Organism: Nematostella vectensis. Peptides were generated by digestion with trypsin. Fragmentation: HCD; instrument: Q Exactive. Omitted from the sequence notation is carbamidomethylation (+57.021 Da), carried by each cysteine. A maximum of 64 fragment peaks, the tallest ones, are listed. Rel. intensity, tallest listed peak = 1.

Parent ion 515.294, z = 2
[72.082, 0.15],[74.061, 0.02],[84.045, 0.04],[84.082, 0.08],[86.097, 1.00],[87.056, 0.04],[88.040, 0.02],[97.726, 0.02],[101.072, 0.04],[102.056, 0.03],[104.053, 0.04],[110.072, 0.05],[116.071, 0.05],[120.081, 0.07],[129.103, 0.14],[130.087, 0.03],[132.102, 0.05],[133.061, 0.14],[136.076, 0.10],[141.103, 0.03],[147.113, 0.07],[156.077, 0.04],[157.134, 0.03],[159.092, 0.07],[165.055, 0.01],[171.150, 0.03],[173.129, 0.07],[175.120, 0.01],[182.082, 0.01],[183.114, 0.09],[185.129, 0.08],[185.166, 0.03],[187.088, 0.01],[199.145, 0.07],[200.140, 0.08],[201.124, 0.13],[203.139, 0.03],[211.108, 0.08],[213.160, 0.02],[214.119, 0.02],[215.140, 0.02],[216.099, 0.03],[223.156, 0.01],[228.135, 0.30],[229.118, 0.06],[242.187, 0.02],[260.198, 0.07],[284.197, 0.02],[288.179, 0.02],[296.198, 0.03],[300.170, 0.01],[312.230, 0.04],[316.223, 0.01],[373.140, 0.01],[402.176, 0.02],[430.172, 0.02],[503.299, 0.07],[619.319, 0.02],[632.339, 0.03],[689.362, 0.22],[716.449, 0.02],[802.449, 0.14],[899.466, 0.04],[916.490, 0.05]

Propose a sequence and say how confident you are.
LNIGEGWLK
Confidence: confident

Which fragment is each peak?
84.045 (imm(E-H2O)), 84.082 (imm(K-NH3)), 86.097 (imm(L/I)), 87.056 (imm(N)), 102.056 (imm(E)), 129.103 (y1-H2O), 130.087 (y1-NH3), 147.113 (y1), 159.092 (imm(W)), 200.140 (a2), 211.108 (b2-NH3), 228.135 (b2), 242.187 (y2-H2O), 260.198 (y2), 300.170 (int. WL), 430.172 (int. GEGW), 503.299 (y4), 632.339 (y5), 689.362 (y6), 802.449 (y7), 899.466 (y8-NH3), 916.490 (y8)

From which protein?
Uncharacterized protein (NEMVEDRAFT_v1g107875, A7S7U4), residues 178 to 186; it is shared, with other genes numbering 1.

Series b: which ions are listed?
b2.

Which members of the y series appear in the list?
y1, y2, y4, y5, y6, y7 and y8.